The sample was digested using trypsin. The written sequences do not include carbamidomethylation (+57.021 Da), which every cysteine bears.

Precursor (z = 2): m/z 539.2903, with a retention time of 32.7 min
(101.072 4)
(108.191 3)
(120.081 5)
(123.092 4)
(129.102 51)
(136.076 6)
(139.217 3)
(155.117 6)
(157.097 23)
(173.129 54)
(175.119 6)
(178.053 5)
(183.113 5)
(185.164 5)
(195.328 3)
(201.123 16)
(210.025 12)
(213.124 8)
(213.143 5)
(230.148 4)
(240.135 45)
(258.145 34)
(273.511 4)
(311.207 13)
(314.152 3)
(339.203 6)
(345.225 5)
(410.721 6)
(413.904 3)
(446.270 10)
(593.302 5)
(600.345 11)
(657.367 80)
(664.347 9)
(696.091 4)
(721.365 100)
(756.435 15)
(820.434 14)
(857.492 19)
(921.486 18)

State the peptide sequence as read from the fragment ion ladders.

Precursor (2+) at m/z 539.2903: neutral mass 1076.566 Da.

Series: y; read from: C-terminus; start: water plus a proton (19.018):
y1 175.119: +156.101 = R
y3 345.225: +170.106 = a gap that fits A + V, or G + L/I (order open)
y4 446.270: +101.045 = T
y5 593.302: +147.032 = M(+15.99)
y6 664.347: +71.045 = A
y7 721.365: +57.018 = G
y8 820.434: +99.069 = V
y9 921.486: +101.052 = T
From the final y ion to the whole peptide (MH+): 156.09 = a gap that fits R, or G + V (order open)

b ladder as read from the N-terminus, with a proton (1.007) as the base:
b? 157.097: +156.090 = a gap that fits R, or G + V (order open)
b? 258.145: +101.048 = T

Result: [156.090]TVGAM[Oxidation]T[170.106]R, incomplete where a mass is shown.

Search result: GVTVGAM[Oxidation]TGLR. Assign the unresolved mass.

156.090: GV, 156.090 by calculation
170.106: GL, 170.106 by calculation
The peptide's calculated mass is 1076.565 Da.

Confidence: secure
Fragment annotation: 129.102 a2, 157.097 b2, 173.129 internal VT-28, 175.119 y1, 183.113 internal VT-18, 201.123 internal VT, 230.148 a3, 240.135 b3-18, 258.145 b3, 339.203 b4-18, 345.225 y3, 410.721 y8^2+, 446.270 y4, 593.302 y5, 600.345 y6-64, 657.367 y7-64, 664.347 y6, 721.365 y7, 756.435 y8-64, 820.434 y8, 921.486 y9